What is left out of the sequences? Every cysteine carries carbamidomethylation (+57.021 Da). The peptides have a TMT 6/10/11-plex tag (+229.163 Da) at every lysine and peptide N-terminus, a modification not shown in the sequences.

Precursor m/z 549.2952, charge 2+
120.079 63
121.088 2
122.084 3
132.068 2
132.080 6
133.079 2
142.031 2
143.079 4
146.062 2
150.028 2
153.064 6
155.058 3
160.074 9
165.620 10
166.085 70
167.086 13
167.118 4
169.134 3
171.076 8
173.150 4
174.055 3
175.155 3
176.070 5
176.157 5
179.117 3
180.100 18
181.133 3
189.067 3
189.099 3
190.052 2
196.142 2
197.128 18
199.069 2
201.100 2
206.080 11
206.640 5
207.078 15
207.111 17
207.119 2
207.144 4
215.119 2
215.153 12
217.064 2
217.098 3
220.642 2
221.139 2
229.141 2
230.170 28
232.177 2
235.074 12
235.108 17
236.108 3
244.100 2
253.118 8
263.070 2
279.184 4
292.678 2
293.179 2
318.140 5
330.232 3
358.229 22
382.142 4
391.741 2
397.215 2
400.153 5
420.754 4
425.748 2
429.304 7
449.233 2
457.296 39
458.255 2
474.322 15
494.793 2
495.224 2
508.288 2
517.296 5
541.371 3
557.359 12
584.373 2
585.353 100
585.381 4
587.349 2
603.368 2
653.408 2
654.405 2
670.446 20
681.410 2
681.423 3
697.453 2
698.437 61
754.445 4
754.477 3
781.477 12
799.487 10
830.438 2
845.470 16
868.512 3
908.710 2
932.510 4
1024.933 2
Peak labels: {"y1": 166.09, "y2": 253.12, "y3": 400.15, "b1": 358.23, "b2": 457.30, "b3": 585.35, "b4": 698.44, "b5": 845.47, "b6": 932.51, "y2-18": 235.11, "y3-18": 382.14, "y4-18": 495.22, "b4-17": 681.41, "b5-64": 781.48, "b6-64": 868.51, "a1": 330.23, "a2": 429.30, "a3": 557.36, "a4": 670.45, "parent-64^2+": 517.30, "M(ox)S-28 internal": 207.08, "M(ox)S-18 internal": 217.06, "M(ox)S internal": 235.07, "imm. F": 120.08, "cleaved tag": 230.17}
Peptide call: QVQIM(ox)SF
Reliability: very high
Lower-ranked matches: none
Mods: oxidation on M5
Elemental formula: C46[13C]4H81N10[15N]O14S
Theoretical neutral mass: 1096.5790 Da
Precursor error: -2.8 ppm
Termini: one end was not made by the enzyme
Residues whose order the peaks leave open: none

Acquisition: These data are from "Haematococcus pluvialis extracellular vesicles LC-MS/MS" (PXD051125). Experimental condition: organism: Haematococcus pluvialis; material: extracellular vesicles from culture medium; treatment: high light (350 µmol/m2/s) and sodium acetate (45 mM) stress; extract: exosome protein extraction kit, tryptic peptides; method: TMT labelling, HPLC fractionation, LC-MS/MS. The digestion used trypsin.